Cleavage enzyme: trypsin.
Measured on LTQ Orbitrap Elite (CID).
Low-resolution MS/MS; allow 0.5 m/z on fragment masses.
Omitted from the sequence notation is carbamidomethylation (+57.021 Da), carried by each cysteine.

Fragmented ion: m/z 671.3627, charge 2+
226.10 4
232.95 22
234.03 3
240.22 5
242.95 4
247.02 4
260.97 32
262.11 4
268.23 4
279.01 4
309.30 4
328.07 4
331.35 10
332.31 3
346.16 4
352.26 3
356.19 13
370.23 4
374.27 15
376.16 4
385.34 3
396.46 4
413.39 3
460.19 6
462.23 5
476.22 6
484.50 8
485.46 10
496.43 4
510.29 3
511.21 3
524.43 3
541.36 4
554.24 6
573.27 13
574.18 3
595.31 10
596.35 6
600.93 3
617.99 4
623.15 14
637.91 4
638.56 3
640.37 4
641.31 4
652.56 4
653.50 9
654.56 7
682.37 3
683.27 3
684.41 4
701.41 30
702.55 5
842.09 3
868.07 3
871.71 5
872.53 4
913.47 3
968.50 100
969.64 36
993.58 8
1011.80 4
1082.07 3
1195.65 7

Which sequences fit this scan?
EMLPGIQLESPK
Chance of being right: 0.99

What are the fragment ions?
331.35 = y3 +SPK, 460.19 = y4 +E, 573.27 = y5 +L, 701.41 = y6 +Q, 968.50 = y9 +PGI, 260.97 = b2 +EM, 374.27 = b3 +L, 226.10 = y2-H2O, 684.41 = y6-NH3, 356.19 = b3-H2O, 510.29 = b5-H2O, 623.15 = b6-H2O, 993.58 = b9-H2O, 232.95 = a2, 346.16 = a3, 574.18 = y5 isotope, 702.55 = y6 isotope, 969.64 = y9 isotope

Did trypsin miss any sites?
Count: 0.

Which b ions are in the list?
b2 and b3.